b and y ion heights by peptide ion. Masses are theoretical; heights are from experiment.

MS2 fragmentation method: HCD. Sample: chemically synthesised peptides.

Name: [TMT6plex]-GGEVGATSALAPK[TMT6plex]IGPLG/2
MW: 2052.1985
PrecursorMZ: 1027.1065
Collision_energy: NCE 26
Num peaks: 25
456.282 2 y5
473.256 13 b3
572.324 14 b4
629.346 3 b5
700.383 11 b6
799.469 31 b13++
801.430 10 b7
813.540 3 y6
855.504 7 y16++
856.011 100 b14++
884.014 3 y17++
884.522 43 b15++
888.462 7 b8
910.592 71 y7
959.500 15 b9
981.629 26 y8
989.591 41 b17++
1072.584 29 b10
1094.714 11 y9
1143.621 56 b11
1165.751 5 y10
1252.783 6 y11
1353.830 6 y12
1481.889 6 y14
1580.957 3 y15

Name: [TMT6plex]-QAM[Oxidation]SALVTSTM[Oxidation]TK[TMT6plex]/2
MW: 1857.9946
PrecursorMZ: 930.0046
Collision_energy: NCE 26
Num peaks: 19
358.229 72 b1
376.276 39 y1
429.266 51 b2
477.323 39 y2
576.301 28 b3
624.359 17 y3
663.333 26 b4
725.406 20 y4
734.370 39 b5
812.439 38 y5
847.455 60 b6
913.486 100 y6
946.523 73 b7
1012.555 36 y7
1047.571 28 b8
1125.639 29 y8
1196.676 13 y9
1235.650 10 b10
1283.708 18 y10

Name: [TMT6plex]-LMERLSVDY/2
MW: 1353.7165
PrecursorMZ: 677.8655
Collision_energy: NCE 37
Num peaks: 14
182.081 11 y1
297.108 10 y2
343.254 18 b1
380.223 17 b4++
436.765 4 b5++
474.295 17 b2
480.281 13 b6++
529.815 7 b7++
587.329 100 b8++
603.337 20 b3
752.394 8 y6
759.438 2 b4
881.436 4 y7
1012.477 16 y8

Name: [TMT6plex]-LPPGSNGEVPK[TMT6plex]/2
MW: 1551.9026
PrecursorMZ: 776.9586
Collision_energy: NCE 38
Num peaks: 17
343.254 58 b1
376.276 15 y1
440.307 6 b2
473.328 100 y2
557.309 16 y9++
572.397 13 y3
594.381 1 b4
605.835 89 y10++
701.440 2 y4
758.461 8 y5
872.504 5 y6
959.536 3 y7
981.520 8 b8
1016.557 6 y8
1080.589 4 b9
1113.610 9 y9
1210.663 25 y10

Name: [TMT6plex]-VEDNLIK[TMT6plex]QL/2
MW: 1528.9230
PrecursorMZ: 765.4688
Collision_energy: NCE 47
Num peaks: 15
132.102 1 y1
260.160 2 y2
329.239 56 b1
458.281 32 b2
573.308 100 b3
617.418 27 y3
635.892 3 b7++
687.351 92 b4
730.502 9 y4
800.435 41 b5
843.586 2 y5
913.519 11 b6
957.629 2 y6
1072.656 1 y7
1201.699 2 y8

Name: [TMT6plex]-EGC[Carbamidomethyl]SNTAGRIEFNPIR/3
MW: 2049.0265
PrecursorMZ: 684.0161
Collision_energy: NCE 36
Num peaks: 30
175.119 71 y1
288.203 2 y2
359.213 12 b1
385.256 13 y3
416.234 4 b2
499.299 5 y4
522.801 1 y8++
551.312 1 y9++
576.265 9 b3
581.777 15 b9++
586.830 3 y10++
637.354 3 y11++
638.319 3 b10++
646.367 23 y5
663.297 6 b4
702.841 28 b11++
737.892 4 y13++
775.410 20 y6
776.375 27 b12++
777.340 14 b5
817.907 4 y14++
833.396 100 b13++
846.418 32 y15++
878.388 8 b6
881.923 20 b14++
888.494 21 y7
938.465 27 b15++
949.425 9 b7
1006.446 3 b8
1691.828 2 y15

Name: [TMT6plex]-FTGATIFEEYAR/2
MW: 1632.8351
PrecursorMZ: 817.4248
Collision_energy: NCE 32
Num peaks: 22
175.119 76 y1
246.156 9 y2
377.239 81 b1
409.219 54 y3
478.286 34 b2
535.308 16 b3
538.262 53 y4
606.345 28 b4
667.305 9 y5
707.393 49 b5
814.373 24 y6
820.477 71 b6
927.457 15 y7
967.545 36 b7
1028.505 21 y8
1096.588 56 b8
1099.542 15 y9
1156.563 55 y10
1225.630 60 b9
1257.611 100 y11
1388.694 13 b10
1459.731 24 b11

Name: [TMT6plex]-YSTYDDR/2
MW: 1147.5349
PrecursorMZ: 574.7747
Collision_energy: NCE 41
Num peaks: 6
175.119 81 y1
290.146 100 y2
480.266 22 b2
581.313 22 b3
859.404 27 b5
974.430 11 b6

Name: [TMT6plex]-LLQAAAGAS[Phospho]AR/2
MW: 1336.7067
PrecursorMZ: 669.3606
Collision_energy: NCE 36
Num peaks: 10
175.119 71 y1
246.156 50 y2
343.254 100 b1
456.338 50 b2
584.397 45 b3
655.434 38 b4
726.471 41 b5
797.508 29 b6
854.530 20 b7
925.567 7 b8

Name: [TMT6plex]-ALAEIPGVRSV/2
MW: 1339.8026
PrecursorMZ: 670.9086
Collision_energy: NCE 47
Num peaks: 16
118.086 3 y1
205.118 8 y2
301.207 84 b1
361.219 9 y3
414.291 45 b2
460.288 1 y4
485.328 43 b3
517.309 2 y5
568.853 1 b9++
614.371 100 b4
727.455 29 b5
824.508 1 b6
856.489 2 y8
881.529 4 b7
927.526 3 y9
1040.610 4 y10

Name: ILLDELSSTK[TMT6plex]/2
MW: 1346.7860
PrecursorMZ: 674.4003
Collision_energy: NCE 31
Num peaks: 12
227.175 45 b2
340.259 7 b3
376.276 33 y1
455.286 7 b4
477.323 21 y2
564.355 30 y3
584.329 9 b5
651.387 100 y4
764.472 39 y5
893.514 6 y6
1008.541 39 y7
1121.625 11 y8

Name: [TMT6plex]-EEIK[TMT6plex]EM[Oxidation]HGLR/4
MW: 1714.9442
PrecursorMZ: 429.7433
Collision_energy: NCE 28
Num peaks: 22
175.119 6 y1
241.645 22 y4++
288.203 5 y2
315.163 27 y5++
345.224 52 y3
359.213 3 b1
372.545 2 y7+++
379.684 2 y6++
410.239 6 y8+++
453.254 1 y9+++
457.916 11 b7+++
476.923 5 b8+++
479.802 58 b4++
482.283 34 y4
488.255 26 b2
514.618 3 b9+++
544.324 100 b5++
558.313 4 y7++
601.339 3 b3
617.841 24 b6++
629.319 2 y5
758.361 2 y6

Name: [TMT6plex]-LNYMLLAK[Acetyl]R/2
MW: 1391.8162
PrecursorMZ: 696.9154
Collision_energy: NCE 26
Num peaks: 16
175.119 100 y1
343.254 89 b1
345.224 6 y2
416.262 17 y3
457.297 28 b2
529.346 17 y4
620.361 26 b3
642.430 13 y5
751.401 19 b4
773.470 20 y6
864.485 33 b5
936.534 14 y7
977.569 31 b6
1048.606 28 b7
1050.576 46 y8
1218.712 21 b8